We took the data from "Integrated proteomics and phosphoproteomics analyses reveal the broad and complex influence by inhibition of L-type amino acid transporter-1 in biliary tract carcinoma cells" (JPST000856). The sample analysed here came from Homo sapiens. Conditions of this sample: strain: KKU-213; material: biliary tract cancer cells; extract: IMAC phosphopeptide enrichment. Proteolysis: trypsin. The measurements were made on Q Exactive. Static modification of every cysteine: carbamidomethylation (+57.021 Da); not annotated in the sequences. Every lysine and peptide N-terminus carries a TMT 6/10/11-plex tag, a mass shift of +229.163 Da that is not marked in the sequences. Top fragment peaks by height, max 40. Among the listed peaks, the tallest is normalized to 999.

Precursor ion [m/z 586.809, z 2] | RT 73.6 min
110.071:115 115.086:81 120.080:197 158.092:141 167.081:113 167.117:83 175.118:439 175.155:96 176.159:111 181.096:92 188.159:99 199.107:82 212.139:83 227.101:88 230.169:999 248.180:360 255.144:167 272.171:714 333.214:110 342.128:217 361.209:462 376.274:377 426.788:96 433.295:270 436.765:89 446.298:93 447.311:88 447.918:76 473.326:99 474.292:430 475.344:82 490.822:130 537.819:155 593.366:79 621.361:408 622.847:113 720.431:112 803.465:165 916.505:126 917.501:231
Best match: MLFVT(ph)PR
How sure: 99%
Could also be: none in contention
Modifications: phosphorylation on T5
Intensity explained: 58%
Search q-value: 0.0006
Taxon: Homo sapiens
Assignments: 175.118 [y1+] | 272.171 [y2+] | 361.209 [b1+] | 474.292 [b2+] | 621.361 [b3+] | 720.431 [b4+] | 158.092 [y1-NH3+] | 255.144 [y2-NH3+] | 803.465 [b5-H3PO4+] | 333.214 [a1+] | 446.298 [a2+] | 593.366 [a3+] | 537.819 [prec-H3PO4++] | 120.080 [imm. F] | 230.169 [whole tag]